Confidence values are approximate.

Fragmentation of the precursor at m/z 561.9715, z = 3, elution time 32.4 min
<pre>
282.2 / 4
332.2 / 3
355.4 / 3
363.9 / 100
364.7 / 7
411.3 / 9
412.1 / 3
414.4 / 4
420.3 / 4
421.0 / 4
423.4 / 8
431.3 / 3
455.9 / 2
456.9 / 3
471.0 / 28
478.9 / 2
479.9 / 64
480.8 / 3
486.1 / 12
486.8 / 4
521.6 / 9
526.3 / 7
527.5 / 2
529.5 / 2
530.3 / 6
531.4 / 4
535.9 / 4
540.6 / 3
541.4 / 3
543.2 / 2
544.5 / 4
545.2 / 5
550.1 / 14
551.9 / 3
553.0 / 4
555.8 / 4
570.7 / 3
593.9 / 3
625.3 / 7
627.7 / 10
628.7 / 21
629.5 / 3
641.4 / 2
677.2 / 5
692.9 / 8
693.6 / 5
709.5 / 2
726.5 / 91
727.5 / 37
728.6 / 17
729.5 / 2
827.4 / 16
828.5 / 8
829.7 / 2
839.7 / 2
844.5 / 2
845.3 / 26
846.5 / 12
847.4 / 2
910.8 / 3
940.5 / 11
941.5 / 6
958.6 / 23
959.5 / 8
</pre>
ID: EVAEDVMAIPVVVGQK
Reliability: 99%
Next best: none
Calculated monoisotopic mass: 1682.8913 Da | Explained intensity: 77% | Backbone bonds with an ion: 9 of 15 | Protein match: Proline--tRNA ligase (proS, A0AAC9W351) | Location: 189-204
Identified fragments: 282.2 -> b3-H2O; 332.2 -> y3; 363.9 -> y7²⁺; 411.3 -> b4-H2O or y8-H2O²⁺; 420.3 -> y8²⁺; 423.4 -> b8²⁺; 431.3 -> y4; 455.9 -> y9²⁺; 471.0 -> b9-H2O²⁺; 479.9 -> b9²⁺; 521.6 -> y10²⁺; 530.3 -> y5; 625.3 -> b6-H2O; 627.7 -> b12²⁺; 628.7 -> y12²⁺; 692.9 -> y13²⁺; 726.5 -> y7; 727.5 -> y7 isotope; 827.4 -> b8-H2O; 828.5 -> b8-H2O isotope; 839.7 -> y8; 845.3 -> b8; 846.5 -> b8 isotope; 940.5 -> b9-H2O; 941.5 -> b9-H2O isotope; 958.6 -> b9; 959.5 -> b9 isotope

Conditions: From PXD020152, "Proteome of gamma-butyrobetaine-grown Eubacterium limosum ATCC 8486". The analysed material came from Eubacterium limosum. Recorded for this sample: strain: ATCC 8486; genome: CP019962.1; material: cells; treatment: gamma-butyrobetaine as growth substrate; dose: 50 mM; medium: defined anaerobic low salt medium. Cleaved with trypsin. Measurements were performed with Orbitrap Fusion as the instrument. Fragment tolerance: 0.5 m/z.